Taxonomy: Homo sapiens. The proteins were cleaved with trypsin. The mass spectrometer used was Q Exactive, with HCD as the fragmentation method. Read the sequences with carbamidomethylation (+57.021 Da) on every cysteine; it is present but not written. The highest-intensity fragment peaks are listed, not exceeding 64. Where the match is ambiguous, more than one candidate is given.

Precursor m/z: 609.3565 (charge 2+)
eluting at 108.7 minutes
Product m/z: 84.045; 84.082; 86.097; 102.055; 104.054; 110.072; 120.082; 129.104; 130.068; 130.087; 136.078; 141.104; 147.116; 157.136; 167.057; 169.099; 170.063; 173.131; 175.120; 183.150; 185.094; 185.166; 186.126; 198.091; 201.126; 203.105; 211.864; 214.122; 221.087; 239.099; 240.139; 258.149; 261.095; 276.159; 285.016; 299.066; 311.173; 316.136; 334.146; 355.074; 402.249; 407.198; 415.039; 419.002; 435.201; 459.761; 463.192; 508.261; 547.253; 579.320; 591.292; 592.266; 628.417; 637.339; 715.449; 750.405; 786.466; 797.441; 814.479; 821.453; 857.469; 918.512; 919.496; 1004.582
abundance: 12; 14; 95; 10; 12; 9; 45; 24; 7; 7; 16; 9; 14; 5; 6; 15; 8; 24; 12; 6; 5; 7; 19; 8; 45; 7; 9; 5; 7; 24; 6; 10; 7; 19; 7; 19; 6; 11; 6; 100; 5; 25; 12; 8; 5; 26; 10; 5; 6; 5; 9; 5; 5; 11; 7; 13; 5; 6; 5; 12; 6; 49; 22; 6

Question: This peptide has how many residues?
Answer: Length: 11 residues.

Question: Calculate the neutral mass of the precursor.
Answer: It is 1216.698 Da, since (m/z − 1.00728) × 2 gives that value.

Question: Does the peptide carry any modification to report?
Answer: No.

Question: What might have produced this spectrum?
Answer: SLVPALTDFVR
Confidence in the match: 99%
Close rivals: none

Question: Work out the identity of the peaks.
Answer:
m/z 175.120: y1+
m/z 637.339: y5+
m/z 750.405: y6+
m/z 821.453: y7+
m/z 918.512: y8+
m/z 459.761: y8++
m/z 201.126: b2+
m/z 797.441: b8+
m/z 173.131: a2+
m/z 86.097: immonium L/I
m/z 120.082: immonium F